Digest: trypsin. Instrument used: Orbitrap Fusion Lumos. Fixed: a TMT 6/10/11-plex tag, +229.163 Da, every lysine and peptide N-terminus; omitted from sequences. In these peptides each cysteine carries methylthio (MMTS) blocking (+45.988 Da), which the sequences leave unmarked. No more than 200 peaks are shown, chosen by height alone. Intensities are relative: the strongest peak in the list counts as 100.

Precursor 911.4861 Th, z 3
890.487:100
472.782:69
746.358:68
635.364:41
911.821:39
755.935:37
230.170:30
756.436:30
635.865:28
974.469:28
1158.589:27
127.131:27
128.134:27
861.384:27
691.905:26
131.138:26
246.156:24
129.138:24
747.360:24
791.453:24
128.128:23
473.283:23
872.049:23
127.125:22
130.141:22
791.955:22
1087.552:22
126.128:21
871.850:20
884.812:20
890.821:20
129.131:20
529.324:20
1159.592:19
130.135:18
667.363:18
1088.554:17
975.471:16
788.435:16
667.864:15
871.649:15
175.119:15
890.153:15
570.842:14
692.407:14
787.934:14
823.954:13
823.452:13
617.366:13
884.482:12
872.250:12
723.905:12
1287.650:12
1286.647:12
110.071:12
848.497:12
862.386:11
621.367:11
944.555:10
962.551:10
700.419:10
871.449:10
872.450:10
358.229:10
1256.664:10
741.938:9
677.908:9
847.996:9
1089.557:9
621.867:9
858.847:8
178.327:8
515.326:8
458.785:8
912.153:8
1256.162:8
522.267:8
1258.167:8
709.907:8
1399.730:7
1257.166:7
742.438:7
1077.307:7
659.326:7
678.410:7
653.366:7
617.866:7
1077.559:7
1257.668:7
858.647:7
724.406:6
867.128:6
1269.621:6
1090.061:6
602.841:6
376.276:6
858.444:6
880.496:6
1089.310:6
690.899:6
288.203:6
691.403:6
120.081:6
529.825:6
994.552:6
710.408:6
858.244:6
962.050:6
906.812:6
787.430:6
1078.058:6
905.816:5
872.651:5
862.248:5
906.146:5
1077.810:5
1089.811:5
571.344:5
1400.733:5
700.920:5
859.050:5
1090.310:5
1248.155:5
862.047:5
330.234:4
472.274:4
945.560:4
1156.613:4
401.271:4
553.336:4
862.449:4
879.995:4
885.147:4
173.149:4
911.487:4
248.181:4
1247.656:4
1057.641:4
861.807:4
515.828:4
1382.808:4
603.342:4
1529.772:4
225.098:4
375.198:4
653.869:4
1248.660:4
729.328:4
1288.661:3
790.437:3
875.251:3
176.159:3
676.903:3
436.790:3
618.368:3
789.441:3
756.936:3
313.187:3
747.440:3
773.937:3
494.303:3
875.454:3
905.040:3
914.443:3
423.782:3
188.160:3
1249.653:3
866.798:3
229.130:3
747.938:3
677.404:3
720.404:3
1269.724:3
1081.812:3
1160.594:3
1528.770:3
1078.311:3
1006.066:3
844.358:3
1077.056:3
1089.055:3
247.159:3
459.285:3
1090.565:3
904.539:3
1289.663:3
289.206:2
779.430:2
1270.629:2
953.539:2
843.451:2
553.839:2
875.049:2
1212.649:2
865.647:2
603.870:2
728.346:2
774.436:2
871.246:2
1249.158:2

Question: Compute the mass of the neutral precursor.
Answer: 2731.436 Da, which is the difference m/z − 1.00728 multiplied by 3.

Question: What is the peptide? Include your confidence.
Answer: QNKDLM[+15.9949]ELQALIDSHFEAR (very high, 99%)

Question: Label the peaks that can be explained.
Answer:
  110.071 H immonium
  120.081 F immonium
  126.128 reporter
  127.125 reporter
  127.131 reporter
  128.128 reporter
  128.134 reporter
  129.131 reporter
  129.138 reporter
  130.135 reporter
  130.141 reporter
  131.138 reporter
  175.119 y1
  229.130 y2-NH3
  230.170 intact tag
  246.156 y2
  247.159 y2 13C
  313.187 LQA internal
  330.234 a1
  358.229 b1
  375.198 y3
  472.274 b2
  472.782 b4(2+)
  473.283 b4(2+) 13C
  522.267 y4
  529.324 b5(2+)
  529.825 b5(2+) 13C
  602.841 b6(2+)
  603.342 b6(2+) 13C
  659.326 y5
  667.363 b7(2+)
  667.864 b7(2+) 13C
  700.419 NKDL internal
  723.905 b8(2+)
  724.406 b8(2+) 13C
  728.346 y6-H2O
  729.328 y6-NH3
  746.358 y6
  747.360 y6 13C
  787.934 b9(2+)
  788.435 b9(2+) 13C
  823.452 b10(2+)
  823.954 b10(2+) 13C
  844.358 y7-NH3
  861.384 y7
  879.995 b11(2+)
  880.496 b11(2+) 13C
  890.153 parent-CH4SO(3+)
  905.816 parent-NH3(3+)
  906.146 parent-NH3(3+) 13C
  911.487 parent(3+)
  944.555 b4
  945.560 b4 13C
  974.469 y8
  975.471 y8 13C
  1057.641 b5
  1087.552 y9
  1088.554 y9 13C
  1089.557 y9 13C2
  1158.589 y10
  1159.592 y10 13C
  1160.594 y10 13C2
  1269.621 y11-NH3
  1269.724 b7-CH4SO
  1270.629 y11-NH3 13C
  1286.647 y11
  1287.650 y11 13C
  1288.661 y11 13C2
  1289.663 y11 13C3
  1382.808 b8-CH4SO
  1399.730 y12
  1400.733 y12 13C
  1528.770 y13
  1529.772 y13 13C

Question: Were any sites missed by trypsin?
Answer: 1, C-terminal to K3.

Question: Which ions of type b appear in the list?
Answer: b1, b2, b4, b5, b6, b7, b8, b9, b10 and b11.

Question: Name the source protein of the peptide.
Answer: Troponin T, fast skeletal muscle (Tnnt3, Q9QZ47), residues 78 to 96.

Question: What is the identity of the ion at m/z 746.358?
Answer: The annotation at m/z 746.358 is y6, which stands for the last 6 residues (SHFEAR), charge 1+.